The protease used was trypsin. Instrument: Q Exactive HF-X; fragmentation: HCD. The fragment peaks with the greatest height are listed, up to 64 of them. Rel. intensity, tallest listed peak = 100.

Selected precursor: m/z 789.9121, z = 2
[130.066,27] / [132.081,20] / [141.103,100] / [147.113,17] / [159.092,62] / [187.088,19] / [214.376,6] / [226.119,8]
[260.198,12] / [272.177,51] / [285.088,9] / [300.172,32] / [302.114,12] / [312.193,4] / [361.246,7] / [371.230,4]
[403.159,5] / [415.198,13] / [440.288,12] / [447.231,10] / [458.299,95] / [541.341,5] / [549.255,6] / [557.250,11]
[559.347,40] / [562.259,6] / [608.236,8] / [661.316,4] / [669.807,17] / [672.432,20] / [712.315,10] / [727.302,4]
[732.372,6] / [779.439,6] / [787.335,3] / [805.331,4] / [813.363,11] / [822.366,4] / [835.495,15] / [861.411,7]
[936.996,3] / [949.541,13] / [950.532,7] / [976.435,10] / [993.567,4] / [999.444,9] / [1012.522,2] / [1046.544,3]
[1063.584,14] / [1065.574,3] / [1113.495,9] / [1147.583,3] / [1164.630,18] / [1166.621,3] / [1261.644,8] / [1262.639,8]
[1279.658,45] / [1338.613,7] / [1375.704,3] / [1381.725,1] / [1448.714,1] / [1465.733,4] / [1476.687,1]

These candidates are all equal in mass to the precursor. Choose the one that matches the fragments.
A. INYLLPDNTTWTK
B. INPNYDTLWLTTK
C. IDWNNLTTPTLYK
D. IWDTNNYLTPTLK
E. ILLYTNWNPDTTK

D, sequence IWDTNNYLTPTLK. Looking at matched b and y ions, we get 2 for A, 2 for B, 4 for C, 14 for D and 3 for E.

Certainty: 0.99
Ions assigned: {"y1": 147.113, "immonium W": 159.092, "y2": 260.198, "a2": 272.177, "b2": 300.172, "int(WD)": 302.114, "int(LTP)": 312.193, "y3": 361.246, "int(WDT)": 403.159, "b3": 415.198, "y4-H2O": 440.288, "y4": 458.299, "y5-H2O": 541.341, "y5": 559.347, "y6": 672.432, "b6-NH3": 727.302, "y7": 835.495, "y8": 949.541, "y9": 1063.584, "y10": 1164.630, "y11-H2O": 1261.644, "y11-NH3": 1262.639, "y11": 1279.658, "y12-NH3": 1448.714, "y12": 1465.733}